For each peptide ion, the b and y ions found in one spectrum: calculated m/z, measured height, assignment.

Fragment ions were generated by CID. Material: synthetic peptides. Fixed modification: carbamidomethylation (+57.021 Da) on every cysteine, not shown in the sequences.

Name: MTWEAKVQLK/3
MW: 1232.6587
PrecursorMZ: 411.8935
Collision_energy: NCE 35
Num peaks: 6
233.10 6 b2
343.73 18 y6(2+)
487.32 2 y4
501.29 36 y8(2+)
548.22 3 b4
551.82 100 y9(2+)

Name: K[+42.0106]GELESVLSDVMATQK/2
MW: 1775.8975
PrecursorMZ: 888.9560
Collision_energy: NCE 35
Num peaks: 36
275.17 1 y2
357.18 13 b3
376.22 12 y3
447.26 10 y4
470.26 9 b4
578.30 20 y5
599.30 14 b5
600.31 2 b11(2+)
654.33 3 y12(2+)
665.83 1 b12(2+)
677.37 12 y6
686.34 4 b6
701.35 4 b13(2+)
710.87 2 y13(2+)
751.87 3 b14(2+)
775.39 2 y14(2+)
785.40 18 b7
792.39 23 y7
803.90 3 y15(2+)
815.90 3 b15(2+)
879.42 100 y8
898.49 5 b8
985.52 6 b9
992.51 78 y9
1091.58 21 y10
1100.55 8 b10
1178.61 51 y11
1199.62 9 b11
1307.65 28 y12
1330.66 10 b12
1401.69 9 b13
1420.74 13 y13
1502.74 3 b14
1549.78 4 y14
1606.80 1 y15
1630.80 2 b15

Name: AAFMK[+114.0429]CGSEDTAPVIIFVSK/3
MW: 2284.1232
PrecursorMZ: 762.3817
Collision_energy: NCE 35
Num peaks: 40
234.14 1 y2
290.15 5 b3
333.21 1 y3
403.26 1 y7(2+)
421.19 4 b4
451.79 43 y8(2+)
480.28 7 y4
487.31 4 y9(2+)
548.73 4 b9(2+)
593.37 9 y5
606.24 6 b10(2+)
656.77 13 b11(2+)
659.87 1 y12(2+)
663.33 11 b5
692.29 54 b12(2+)
703.38 5 y13(2+)
706.45 13 y6
731.89 4 y14(2+)
740.81 3 b13(2+)
790.35 2 b14(2+)
805.52 5 y7
811.91 7 y15(2+)
823.36 3 b6
846.89 5 b15(2+)
880.38 3 b7
902.57 100 y8
903.43 53 b16(2+)
932.98 9 y16(2+)
967.41 3 b8
973.61 20 y9
976.97 4 b17(2+)
998.50 8 y17(2+)
1026.50 4 b18(2+)
1070.02 2 b19(2+)
1072.03 6 y18(2+)
1074.66 3 y10
1096.46 2 b9
1189.68 2 y11
1312.53 1 b11
1383.57 10 b12

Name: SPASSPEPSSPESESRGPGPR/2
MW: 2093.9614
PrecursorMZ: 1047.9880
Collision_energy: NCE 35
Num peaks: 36
426.25 7 y4
430.19 3 b5
483.27 19 y5
527.25 9 b6
584.79 2 y11(2+)
628.30 3 y12(2+)
639.37 2 y6
656.29 9 b7
720.35 100 y14(2+)
726.40 24 y7
753.34 1 b8
784.87 2 y15(2+)
833.40 22 y16(2+)
835.37 1 b17(2+)
840.37 2 b9
855.44 4 y8
876.91 14 y17(2+)
883.90 1 b18(2+)
912.41 2 b19(2+)
920.43 34 y18(2+)
927.41 3 b10
942.48 33 y9
955.95 73 y19(2+)
960.93 2 b20(2+)
1004.47 6 y20(2+)
1024.46 26 b11
1153.50 9 b12
1168.57 9 y11
1255.60 6 y12
1369.58 6 b14
1439.69 24 y14
1612.71 9 b16
1665.78 2 y16
1669.73 5 b17
1823.80 2 b19
1920.86 2 b20

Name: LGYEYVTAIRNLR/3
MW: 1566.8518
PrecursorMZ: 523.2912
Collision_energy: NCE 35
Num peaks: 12
171.11 3 b2
201.63 1 y3(2+)
334.18 4 b3
371.74 4 y6(2+)
422.26 6 y7(2+)
463.22 6 b4
471.80 18 y8(2+)
553.33 38 y9(2+)
617.85 36 y10(2+)
626.28 2 b5
699.38 97 y11(2+)
727.89 100 y12(2+)

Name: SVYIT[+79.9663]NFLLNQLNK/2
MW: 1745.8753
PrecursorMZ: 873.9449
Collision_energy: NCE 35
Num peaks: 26
261.16 8 y2
350.17 8 b3
374.24 14 y3
463.26 4 b4
502.30 24 y4
616.34 100 y5
642.82 4 y10(2+)
644.27 2 b5
699.36 4 y11(2+)
729.43 61 y6
758.31 3 b6
780.89 18 y12(2+)
830.43 2 y13(2+)
842.51 40 y7
905.38 10 b7
989.58 18 y8
1018.46 7 b8
1103.62 11 y9
1131.55 10 b9
1245.59 8 b10
1284.63 14 y10
1373.65 9 b11
1397.72 5 y11
1486.73 8 b12
1560.78 2 y12
1600.78 6 b13

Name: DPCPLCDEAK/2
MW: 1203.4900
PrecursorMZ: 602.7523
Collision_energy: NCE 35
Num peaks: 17
213.09 3 b2
218.15 5 y2
347.19 3 y3
373.12 33 b3
416.70 2 y7(2+)
462.22 6 y4
496.71 91 y8(2+)
545.24 16 y9(2+)
583.25 4 b5
622.25 8 y5
735.33 6 y6
743.29 3 b6
832.39 100 y7
858.31 4 b7
987.35 8 b8
992.42 12 y8
1058.39 4 b9

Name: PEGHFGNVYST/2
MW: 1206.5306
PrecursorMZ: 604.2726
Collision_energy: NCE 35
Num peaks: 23
207.10 14 y2
227.10 8 b2
284.12 2 b3
370.16 18 y3
419.70 35 b8(2+)
421.18 18 b4
469.23 8 y4
491.22 11 y9(2+)
501.23 75 b9(2+)
544.74 88 b10(2+)
555.75 9 y10(2+)
568.25 35 b5
583.27 3 y5
625.27 6 b6
640.29 6 y6
739.32 15 b7
787.36 15 y7
838.38 100 b8
924.42 2 y8
981.44 9 y9
1001.45 78 b9
1088.48 6 b10
1110.49 5 y10

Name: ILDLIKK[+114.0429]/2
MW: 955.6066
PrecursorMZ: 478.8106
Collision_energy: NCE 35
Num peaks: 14
227.18 28 b2
261.16 11 y1
342.20 19 b3
348.74 2 b6(2+)
365.73 3 y5(2+)
389.25 19 y2
422.27 34 y6(2+)
455.29 19 b4
502.33 28 y3
568.37 12 b5
615.42 17 y4
696.47 5 b6
730.45 100 y5
843.53 8 y6

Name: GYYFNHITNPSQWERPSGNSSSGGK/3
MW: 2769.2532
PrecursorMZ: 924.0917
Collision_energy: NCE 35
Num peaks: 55
347.16 2 y8(2+)
348.19 3 y4
384.16 5 b3
391.67 2 b6(2+)
435.22 4 y5
439.20 2 y10(2+)
448.21 3 b7(2+)
498.73 3 b8(2+)
517.25 7 y11(2+)
522.25 4 y6
531.22 5 b4
555.75 5 b9(2+)
581.78 2 y12(2+)
604.28 3 b10(2+)
636.29 3 y7
645.27 6 b5
647.80 3 b11(2+)
674.82 6 y13(2+)
693.32 8 y8
711.83 5 b12(2+)
738.84 6 y14(2+)
780.35 9 y9
782.33 28 b6
804.87 6 b13(2+)
830.89 100 y16(2+)
869.39 4 b14(2+)
877.40 30 y10
887.91 38 y17(2+)
895.41 51 b7
938.43 51 y18(2+)
947.44 9 b15(2+)
994.97 67 y19(2+)
996.46 34 b8
1033.50 14 y11
1039.48 9 b17(2+)
1063.50 60 y20(2+)
1067.99 4 b18(2+)
1110.50 21 b9
1120.53 31 y21(2+)
1125.01 5 b19(2+)
1162.54 5 y12
1168.53 5 b20(2+)
1194.06 26 y22(2+)
1207.55 4 b10
1212.04 6 b21(2+)
1255.56 5 b22(2+)
1275.59 7 y23(2+)
1294.59 3 b11
1312.58 11 b24(2+)
1348.62 5 y13
1422.64 1 b12
1476.68 5 y14
1563.71 1 y15
1660.77 2 y16
1737.77 2 b14